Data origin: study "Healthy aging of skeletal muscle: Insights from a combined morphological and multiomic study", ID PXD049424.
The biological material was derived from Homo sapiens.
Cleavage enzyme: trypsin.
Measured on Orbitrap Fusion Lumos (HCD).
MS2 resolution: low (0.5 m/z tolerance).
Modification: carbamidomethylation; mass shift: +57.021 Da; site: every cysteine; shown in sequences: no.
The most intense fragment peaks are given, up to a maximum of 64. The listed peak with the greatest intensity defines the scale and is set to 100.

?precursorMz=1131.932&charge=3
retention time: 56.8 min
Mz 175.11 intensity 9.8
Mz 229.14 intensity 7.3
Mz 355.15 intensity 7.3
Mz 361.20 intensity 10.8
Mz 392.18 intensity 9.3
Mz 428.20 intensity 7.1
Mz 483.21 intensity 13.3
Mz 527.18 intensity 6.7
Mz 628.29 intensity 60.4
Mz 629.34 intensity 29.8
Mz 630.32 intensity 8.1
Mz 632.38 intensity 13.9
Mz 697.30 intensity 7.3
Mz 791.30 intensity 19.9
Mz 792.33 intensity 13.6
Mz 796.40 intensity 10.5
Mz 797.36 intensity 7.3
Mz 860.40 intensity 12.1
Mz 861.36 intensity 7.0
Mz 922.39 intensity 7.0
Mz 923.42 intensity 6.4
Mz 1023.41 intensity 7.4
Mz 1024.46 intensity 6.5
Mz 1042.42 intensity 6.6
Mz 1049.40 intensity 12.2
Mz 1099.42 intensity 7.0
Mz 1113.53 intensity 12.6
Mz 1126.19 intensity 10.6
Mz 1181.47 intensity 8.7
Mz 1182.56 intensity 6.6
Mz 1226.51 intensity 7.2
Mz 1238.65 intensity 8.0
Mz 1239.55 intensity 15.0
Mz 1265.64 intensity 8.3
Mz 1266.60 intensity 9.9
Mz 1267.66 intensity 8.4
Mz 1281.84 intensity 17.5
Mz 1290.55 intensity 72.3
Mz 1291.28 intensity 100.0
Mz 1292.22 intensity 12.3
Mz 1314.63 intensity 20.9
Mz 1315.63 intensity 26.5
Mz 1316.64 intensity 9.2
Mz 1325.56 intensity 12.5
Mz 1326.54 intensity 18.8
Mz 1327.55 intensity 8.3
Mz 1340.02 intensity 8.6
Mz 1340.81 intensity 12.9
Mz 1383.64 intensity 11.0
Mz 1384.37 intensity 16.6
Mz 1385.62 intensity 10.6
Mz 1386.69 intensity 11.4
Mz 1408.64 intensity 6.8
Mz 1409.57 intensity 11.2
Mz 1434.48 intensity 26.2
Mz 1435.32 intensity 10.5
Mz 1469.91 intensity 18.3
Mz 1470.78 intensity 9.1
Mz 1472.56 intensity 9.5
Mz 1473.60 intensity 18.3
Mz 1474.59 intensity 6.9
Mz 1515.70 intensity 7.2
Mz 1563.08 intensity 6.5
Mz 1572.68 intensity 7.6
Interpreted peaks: no assignments
Best match: not identified
Observed mass: 3392.774 Da